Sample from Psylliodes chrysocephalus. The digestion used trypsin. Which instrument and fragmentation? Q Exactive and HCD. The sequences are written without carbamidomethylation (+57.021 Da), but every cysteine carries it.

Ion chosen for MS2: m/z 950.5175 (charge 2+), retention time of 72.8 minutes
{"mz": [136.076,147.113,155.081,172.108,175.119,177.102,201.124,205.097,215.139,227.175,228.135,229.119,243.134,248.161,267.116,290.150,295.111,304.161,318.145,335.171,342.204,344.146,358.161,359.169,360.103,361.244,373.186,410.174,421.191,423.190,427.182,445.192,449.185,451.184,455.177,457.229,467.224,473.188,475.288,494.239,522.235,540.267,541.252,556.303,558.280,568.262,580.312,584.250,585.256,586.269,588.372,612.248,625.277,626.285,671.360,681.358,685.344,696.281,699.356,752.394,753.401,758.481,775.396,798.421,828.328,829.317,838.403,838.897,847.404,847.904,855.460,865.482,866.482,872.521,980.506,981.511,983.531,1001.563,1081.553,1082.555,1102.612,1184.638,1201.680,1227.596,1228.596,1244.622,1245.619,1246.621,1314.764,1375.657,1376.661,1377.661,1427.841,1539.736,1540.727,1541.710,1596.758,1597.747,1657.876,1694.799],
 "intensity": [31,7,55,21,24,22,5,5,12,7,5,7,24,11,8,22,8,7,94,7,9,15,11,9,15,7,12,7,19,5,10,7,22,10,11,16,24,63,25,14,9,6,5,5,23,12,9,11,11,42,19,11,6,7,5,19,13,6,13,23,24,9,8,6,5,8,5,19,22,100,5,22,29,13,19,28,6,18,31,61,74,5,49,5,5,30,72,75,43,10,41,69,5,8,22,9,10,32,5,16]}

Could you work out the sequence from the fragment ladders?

At charge 2+, a precursor m/z of 950.5175 gives a neutral mass of 1899.020 Da.

Beginning at water plus a proton (19.018), read the y ions from the C-terminus:
y1 147.113: +128.095 = K
y2 248.161: +101.048 = T
y3 361.244: +113.083 = L/I
y4 475.288: +114.044 = N
y5 588.372: +113.084 = L/I
y7 758.481: +170.109 = a gap that fits A + V, or G + L/I (order open)
y8 872.521: +114.040 = N
y9 1001.563: +129.042 = E
y10 1102.612: +101.049 = T
y11 1201.680: +99.068 = V
y12 1314.764: +113.084 = L/I
y13 1427.841: +113.077 = L/I
Difference between MH+ and the last y ion: 472.19 = an open gap

b series read N-terminus first; origin at a proton (1.007):
b2 243.134: +242.127 = a gap that fits E + L/I, or K + N (order open)
b3 358.161: +115.027 = D
b4 473.188: +115.027 = D
b5 586.269: +113.081 = L/I
b6 699.356: +113.087 = L/I
b7 798.421: +99.065 = V

That gives <gap 242.127>DDLLVTEN<gap 170.109>LNLTK; these steps do not settle the rest. Mass does not tell L from I, so L stands for either.

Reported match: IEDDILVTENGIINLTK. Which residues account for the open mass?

242.127: IE, 242.127 by calculation
170.109: GI, 170.106 by calculation
Whole peptide: calculated 1899.020 Da, measured 1899.020.

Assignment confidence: 99%
Identified fragments: 147.11 is y1, 248.16 is y2, 361.24 is y3, 475.29 is y4, 588.37 is y5, 758.48 is y7, 872.52 is y8, 1001.56 is y9, 1102.61 is y10, 1201.68 is y11, 1314.76 is y12, 1427.84 is y13, 243.13 is b2, 358.16 is b3, 473.19 is b4, 586.27 is b5, 699.36 is b6, 798.42 is b7, 455.18 is b4-H2O, 568.26 is b5-H2O, 215.14 is a2, 445.19 is a4, 558.28 is a5, 671.36 is a6, 342.20 is int. DIL, 344.15 is int. DDI, 360.10 is int. EDD, 457.23 is int. DDIL